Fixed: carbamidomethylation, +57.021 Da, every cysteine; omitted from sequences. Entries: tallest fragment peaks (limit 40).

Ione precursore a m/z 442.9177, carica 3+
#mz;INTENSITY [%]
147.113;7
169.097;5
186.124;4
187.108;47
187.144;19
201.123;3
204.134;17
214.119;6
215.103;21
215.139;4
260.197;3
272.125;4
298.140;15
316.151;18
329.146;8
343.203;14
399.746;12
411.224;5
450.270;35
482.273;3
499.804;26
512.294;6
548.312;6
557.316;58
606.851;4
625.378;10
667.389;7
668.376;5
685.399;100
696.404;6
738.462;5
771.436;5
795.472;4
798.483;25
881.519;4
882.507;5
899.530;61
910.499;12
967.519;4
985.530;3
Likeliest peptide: GGVDVTLPRVEGK - 0.99
PTMs: none | Elemental formula: C57H99N17O19 | Calculated monoisotopic mass: 1325.7303 Da | Error: +0.7 ppm | Intensity explained: 86% | Order taken from the database: P8-E11
What each peak is: y1 at 147.113, a3 at 186.124, y2-NH3 at 187.108, internal TL-CO at 187.144, internal VT at 201.123, y2 at 204.134, b3 at 214.119, internal VD at 215.103, internal TL at 215.139, internal GVD at 272.125, y3-NH3 at 316.151, b4 at 329.146, y6^2+ at 343.203, y7^2+ at 399.746, y8^2+ at 450.270, internal PRVE at 482.273, y9^2+ at 499.804, y10-H2O^2+ at 548.312, y10^2+ at 557.316, y11^2+ at 606.851, y6-H2O at 667.389, y6-NH3 at 668.376, y6 at 685.399, y7 at 798.483, y8-H2O at 881.519, y8-NH3 at 882.507, y8 at 899.530

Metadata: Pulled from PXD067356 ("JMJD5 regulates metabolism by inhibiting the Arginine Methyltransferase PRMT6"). Organisms in this study: Homo sapiens and Mus musculus. Experimental condition: genotype: JMJD5 wild type. Digested with trypsin. The measurements used Orbitrap Fusion Lumos as the mass spectrometer and HCD for fragmentation.